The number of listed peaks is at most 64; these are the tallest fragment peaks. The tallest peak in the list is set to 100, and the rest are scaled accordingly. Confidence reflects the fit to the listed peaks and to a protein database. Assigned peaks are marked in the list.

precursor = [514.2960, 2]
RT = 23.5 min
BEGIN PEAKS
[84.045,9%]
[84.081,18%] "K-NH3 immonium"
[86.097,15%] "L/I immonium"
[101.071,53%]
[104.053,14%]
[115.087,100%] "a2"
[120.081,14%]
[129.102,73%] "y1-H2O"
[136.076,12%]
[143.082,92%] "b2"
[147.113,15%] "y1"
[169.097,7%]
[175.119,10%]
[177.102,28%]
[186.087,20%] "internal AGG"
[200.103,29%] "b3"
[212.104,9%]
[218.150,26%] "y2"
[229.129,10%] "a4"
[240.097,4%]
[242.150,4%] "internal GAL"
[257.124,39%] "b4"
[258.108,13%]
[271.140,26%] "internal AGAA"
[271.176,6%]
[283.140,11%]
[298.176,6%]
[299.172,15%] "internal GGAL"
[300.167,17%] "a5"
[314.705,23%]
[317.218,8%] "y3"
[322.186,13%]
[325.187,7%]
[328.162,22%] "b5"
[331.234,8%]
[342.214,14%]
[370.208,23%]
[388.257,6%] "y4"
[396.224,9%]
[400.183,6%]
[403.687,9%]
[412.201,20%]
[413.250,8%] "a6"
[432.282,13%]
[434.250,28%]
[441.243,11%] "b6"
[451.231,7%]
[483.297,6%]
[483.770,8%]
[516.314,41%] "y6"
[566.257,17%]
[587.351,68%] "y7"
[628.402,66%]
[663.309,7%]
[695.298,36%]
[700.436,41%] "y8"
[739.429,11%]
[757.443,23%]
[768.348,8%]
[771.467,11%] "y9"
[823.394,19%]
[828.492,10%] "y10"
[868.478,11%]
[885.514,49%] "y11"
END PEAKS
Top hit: AAGGALAGAAVAK [99%]
Modifications: none | Molecular formula: C44H78N14O14 | Calculated monoisotopic mass: 1026.5822 Da | Mass error: -4.6 ppm | Backbone bonds with an ion: 10 of 12 | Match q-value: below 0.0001 | From protein: Uncharacterized protein (Pden_3685, A1B8A8) | Residues: 39-51 | Taxon: Paracoccus denitrificans | Observed mass: 1026.577 Da

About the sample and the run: The origin of the sample is Paracoccus denitrificans SD1. Sample conditions: material: cells. Digestion of the proteins employed trypsin. Note that the data were acquired on Orbitrap Exploris 480 with HCD fragmentation.